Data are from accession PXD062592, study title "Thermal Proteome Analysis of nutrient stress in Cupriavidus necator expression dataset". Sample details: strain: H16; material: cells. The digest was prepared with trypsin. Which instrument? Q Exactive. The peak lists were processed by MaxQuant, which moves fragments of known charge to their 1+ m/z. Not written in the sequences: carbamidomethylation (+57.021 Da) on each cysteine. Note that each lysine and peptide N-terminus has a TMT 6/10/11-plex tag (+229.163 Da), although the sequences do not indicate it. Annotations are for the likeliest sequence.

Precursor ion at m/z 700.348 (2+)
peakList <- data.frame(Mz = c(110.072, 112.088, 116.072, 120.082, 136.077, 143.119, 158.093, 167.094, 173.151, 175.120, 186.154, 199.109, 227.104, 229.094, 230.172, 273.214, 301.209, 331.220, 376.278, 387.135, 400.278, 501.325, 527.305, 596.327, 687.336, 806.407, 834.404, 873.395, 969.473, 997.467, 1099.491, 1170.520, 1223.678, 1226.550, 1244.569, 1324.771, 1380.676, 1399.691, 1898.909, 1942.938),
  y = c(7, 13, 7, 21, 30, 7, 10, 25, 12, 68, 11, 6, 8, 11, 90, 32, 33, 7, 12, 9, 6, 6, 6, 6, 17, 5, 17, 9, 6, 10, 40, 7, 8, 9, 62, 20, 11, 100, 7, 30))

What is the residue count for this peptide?
Number of residues: 9.

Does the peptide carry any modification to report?
None to report.

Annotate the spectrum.
175.120: y1, 873.395: y6, 1099.491: y8, 301.209: b1, 527.305: b3, 687.336: b4, 834.404: b5, 997.467: b6, 158.093: y1-NH3, 273.214: a1, 806.407: a5, 969.473: a6, 1399.691: parent, 387.135: internal-PEC, 112.088: immonium R-NH3, 120.082: immonium F, 136.077: immonium Y, 230.172: tag ion

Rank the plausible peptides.
APECFYVER 99%

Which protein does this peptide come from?
Malic enzyme (NAD-binding) (maeA, Q0K6Z3), residues 156 to 164.

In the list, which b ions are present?
b1, b3, b4, b5 and b6.